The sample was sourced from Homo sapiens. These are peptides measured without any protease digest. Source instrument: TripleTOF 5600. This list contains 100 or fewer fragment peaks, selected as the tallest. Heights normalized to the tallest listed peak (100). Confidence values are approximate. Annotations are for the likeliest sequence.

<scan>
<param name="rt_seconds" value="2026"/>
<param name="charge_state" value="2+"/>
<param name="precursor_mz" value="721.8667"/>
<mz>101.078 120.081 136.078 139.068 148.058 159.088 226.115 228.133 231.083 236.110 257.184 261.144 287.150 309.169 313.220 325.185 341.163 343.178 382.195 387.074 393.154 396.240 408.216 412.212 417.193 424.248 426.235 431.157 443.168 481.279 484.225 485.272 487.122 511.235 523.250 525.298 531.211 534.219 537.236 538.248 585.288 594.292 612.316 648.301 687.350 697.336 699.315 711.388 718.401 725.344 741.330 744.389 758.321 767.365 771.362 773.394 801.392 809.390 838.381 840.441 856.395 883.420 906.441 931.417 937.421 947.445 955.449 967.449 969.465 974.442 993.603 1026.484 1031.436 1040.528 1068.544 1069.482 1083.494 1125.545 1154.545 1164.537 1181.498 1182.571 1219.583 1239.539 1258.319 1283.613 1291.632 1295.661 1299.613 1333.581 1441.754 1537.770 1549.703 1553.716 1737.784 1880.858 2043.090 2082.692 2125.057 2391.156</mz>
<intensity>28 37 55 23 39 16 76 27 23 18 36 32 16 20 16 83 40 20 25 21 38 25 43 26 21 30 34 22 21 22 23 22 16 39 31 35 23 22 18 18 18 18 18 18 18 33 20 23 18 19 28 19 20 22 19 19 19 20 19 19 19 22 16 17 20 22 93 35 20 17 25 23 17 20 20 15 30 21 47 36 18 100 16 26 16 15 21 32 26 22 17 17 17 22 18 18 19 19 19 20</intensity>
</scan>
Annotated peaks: 148.058 (y1) | 228.133 (internal IGG) | 261.144 (y2) | 325.185 (b3) | 424.248 (b4) | 426.235 (internal PQVT) | 431.157 (internal WED) | 525.298 (b5) | 585.288 (y6-H2O) | 711.388 (b6) | 840.441 (b7) | 955.449 (b8) | 1068.544 (b9) | 1125.545 (b10) | 1182.571 (b11) | 1295.661 (b12)
Proposed peptides: {"VPQVTWEDIGGLE": "almost certain"}
Modifications: none; Formula: C65H99N15O22; Precursor error: +6.9 ppm; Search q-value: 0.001; Protein match: Transitional endoplasmic reticulum ATPase (VCP, P55072); Position in protein: 471-483; Species: Homo sapiens; Neutral mass: 1441.719 Da; Stretches of unproven order: V1-Q3